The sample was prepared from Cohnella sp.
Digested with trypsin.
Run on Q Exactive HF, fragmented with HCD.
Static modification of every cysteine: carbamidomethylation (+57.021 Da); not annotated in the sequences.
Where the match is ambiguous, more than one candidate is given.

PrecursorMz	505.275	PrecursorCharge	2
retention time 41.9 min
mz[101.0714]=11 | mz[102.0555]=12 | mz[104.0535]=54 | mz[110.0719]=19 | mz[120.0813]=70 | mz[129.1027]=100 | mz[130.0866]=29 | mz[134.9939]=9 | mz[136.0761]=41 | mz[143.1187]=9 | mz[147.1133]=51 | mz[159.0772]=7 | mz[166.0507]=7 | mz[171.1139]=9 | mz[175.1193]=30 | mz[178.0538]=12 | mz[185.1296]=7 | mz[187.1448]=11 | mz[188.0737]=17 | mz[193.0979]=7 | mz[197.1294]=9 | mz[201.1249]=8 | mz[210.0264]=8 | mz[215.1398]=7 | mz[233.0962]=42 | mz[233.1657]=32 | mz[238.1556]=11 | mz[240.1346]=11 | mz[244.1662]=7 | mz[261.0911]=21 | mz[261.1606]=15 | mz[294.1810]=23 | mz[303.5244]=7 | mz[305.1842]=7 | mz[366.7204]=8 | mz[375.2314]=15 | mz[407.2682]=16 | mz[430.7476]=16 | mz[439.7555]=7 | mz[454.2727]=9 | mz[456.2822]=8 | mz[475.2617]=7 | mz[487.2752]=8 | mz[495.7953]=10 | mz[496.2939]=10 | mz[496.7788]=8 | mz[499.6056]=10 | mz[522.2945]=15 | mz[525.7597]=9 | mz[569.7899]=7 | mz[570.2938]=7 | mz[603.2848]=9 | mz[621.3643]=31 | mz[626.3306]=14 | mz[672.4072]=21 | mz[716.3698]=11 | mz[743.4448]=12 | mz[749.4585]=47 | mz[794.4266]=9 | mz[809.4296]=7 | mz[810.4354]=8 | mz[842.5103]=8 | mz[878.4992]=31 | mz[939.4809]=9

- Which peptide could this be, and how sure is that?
  MEKVDIFK
Reliability: 99%
Other candidates: none

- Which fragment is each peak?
  y1 147.1133, y2 294.1810, y3 407.2682, y4 522.2945, y5 621.3643, y6 749.4585, y6^2 375.2314, y7 878.4992, y7^2 439.7555, b2 261.0911, b5 603.2848, b6 716.3698, y1-H2O 129.1027, y1-NH3 130.0866, y6-NH3^2 366.7204, y7-H2O^2 430.7476, a2 233.0962, int IF-CO 233.1657, int IF 261.1606, int KVDI 456.2822, immonium E 102.0555, immonium M 104.0535, immonium F 120.0813

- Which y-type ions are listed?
  y1, y2, y3, y4, y5, y6 and y7.

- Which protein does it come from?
  Stage IV sporulation protein A (DFP98_13319, A0A3D9IA66, Cohnella phaseoli), residues 1 to 8 (not unique: other genes encoding it, 1).

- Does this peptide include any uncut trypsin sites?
  missed=1; after K3.

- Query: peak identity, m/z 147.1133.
  The peak at m/z 147.1133 belongs to y1, i.e. the last residue (K), charge 1+.